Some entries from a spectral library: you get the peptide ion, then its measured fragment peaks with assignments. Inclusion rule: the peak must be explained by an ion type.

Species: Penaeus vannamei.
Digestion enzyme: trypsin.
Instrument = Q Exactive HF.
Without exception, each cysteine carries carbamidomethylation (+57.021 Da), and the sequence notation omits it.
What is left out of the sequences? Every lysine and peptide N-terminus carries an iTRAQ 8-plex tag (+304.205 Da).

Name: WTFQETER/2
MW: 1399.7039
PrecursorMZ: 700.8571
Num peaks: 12
101.071 9 immonium Q
102.055 9 immonium E
112.087 9 immonium R-NH3
158.093 10 y1-NH3
175.119 100 y1
387.197 18 y3-H2O
405.208 16 y3
463.292 12 a1
491.285 23 b1
809.382 18 y6
867.455 9 b4
910.426 40 y7
Est. probability: 98%

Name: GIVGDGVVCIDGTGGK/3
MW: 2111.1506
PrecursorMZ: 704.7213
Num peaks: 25
129.102 11 internal-VG-CO
133.043 38 immonium C(cam)
157.097 12 internal-VG
246.127 32 internal-CI-CO
260.106 17 internal-VC
274.121 10 internal-CI
305.208 33 tag ion
362.229 30 b1
389.148 17 internal-CID
451.314 59 y1
475.313 54 b2
508.333 27 y2
565.356 64 y3
574.383 67 b3
666.407 16 y4
723.425 38 y5
746.433 31 b5
803.451 82 b6
820.437 17 y6-H2O
838.453 49 y6
902.520 100 b7
951.532 15 y7
1001.588 50 b8
1111.563 10 y8
1161.623 18 b9
Est. probability: 99%

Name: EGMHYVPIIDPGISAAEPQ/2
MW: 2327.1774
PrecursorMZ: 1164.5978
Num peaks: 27
110.071 7 immonium H
130.050 7 y1-NH3
136.076 5 immonium Y
147.076 31 y1
155.082 6 internal-PG
183.149 5 internal-PI-CO
211.144 5 internal-PI
227.102 6 y2-NH3
244.129 100 y2
268.165 6 internal-PGI
270.109 4 internal-DPG
434.248 7 b1
439.255 14 internal-PIID
497.271 6 internal-PGISAA
622.310 9 b3
730.379 12 b10^2+
741.347 5 b4-H2O
759.370 18 b4
807.415 7 b12^2+
869.437 4 y9
894.439 10 a5
922.433 33 b5
993.510 5 a6
1021.502 46 b6
1231.636 7 b8
1344.731 6 b9
1459.747 17 b10
Est. probability: 99%